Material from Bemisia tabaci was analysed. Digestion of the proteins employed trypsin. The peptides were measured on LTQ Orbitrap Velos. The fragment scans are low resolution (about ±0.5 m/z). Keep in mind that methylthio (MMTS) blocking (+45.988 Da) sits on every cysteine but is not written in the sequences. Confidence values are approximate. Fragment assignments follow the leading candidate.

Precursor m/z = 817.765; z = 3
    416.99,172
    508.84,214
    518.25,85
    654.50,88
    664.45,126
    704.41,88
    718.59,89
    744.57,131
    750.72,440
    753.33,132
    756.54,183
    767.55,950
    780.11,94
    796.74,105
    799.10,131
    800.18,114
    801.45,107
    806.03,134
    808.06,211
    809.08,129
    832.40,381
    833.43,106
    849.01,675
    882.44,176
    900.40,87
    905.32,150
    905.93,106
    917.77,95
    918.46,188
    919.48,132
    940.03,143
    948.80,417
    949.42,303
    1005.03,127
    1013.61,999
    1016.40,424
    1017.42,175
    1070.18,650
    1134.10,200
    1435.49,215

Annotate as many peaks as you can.
1013.61 y17++ | 767.55 y13++ | 849.01 y14++ | 1070.18 y18++ | 1016.40 y9 | 948.80 y16++ | 832.40 y7 | 508.84 y9++ | 1134.10 y19++ | 918.46 b8 | 756.54 y19+++ | 1017.42 y9 M+1 | 905.32 y15++ | 940.03 y16-H2O++ | 919.48 y8 | 664.45 y5 | 801.45 b14-H2O++ | 833.43 y7 M+1 | 780.11 y20+++ | 718.59 b12++ or y12++ | 654.50 y11++ | 900.40 b8-H2O

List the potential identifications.
1) LAQIESLYPEKYPSPATYRPK [0.99]